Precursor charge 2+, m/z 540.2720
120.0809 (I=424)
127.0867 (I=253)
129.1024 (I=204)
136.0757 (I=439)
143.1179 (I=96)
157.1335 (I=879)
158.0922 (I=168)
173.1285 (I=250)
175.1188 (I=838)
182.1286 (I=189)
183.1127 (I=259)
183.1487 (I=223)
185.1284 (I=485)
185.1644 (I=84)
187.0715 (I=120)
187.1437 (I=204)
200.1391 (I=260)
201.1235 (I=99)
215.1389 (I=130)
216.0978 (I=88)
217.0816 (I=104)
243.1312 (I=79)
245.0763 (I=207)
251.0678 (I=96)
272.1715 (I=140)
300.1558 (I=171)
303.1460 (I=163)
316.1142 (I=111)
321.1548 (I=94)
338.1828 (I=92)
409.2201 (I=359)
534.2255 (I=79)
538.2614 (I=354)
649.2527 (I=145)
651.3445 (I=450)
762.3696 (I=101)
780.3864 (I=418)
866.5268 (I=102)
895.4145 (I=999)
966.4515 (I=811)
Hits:
1. IADELEAYR	99%
Molecular formula: C47H74N12O17
Calculated mass: 1078.5295 Da
Explained intensity: 66%
Cleavages seen: 8 of 8
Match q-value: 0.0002
From protein: Calpain catalytic domain-containing protein (PTSG_00065, F2TVF3)
Taxon: Salpingoeca rosetta
Ions assigned: 895.4145 y7+; 157.1335 a2+; 175.1188 y1+; 966.4515 y8+; 185.1284 b2+; 651.3445 y5+; 136.0757 imm(Y); 780.3864 y6+; 409.2201 y3+; 538.2614 y4+; 245.0763 int. DE; 300.1558 b3+; 158.0922 y1-NH3+; 187.0715 int. AD; 316.1142 int. ADE; 217.0816 int. DE-CO; 321.1548 y2-NH3+; 338.1828 y2+

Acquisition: Photoaffinity probe (7.5 µM) labelling with UV crosslinking, then click chemistry to biotin-TAMRA. Streptavidin enrichment with on-bead trypsin/Lys-C digestion, or in-gel digestion. Nano-LC on a 50 cm C18 column, DDA on Q Exactive Plus/HF. Protein digestion was performed with trypsin.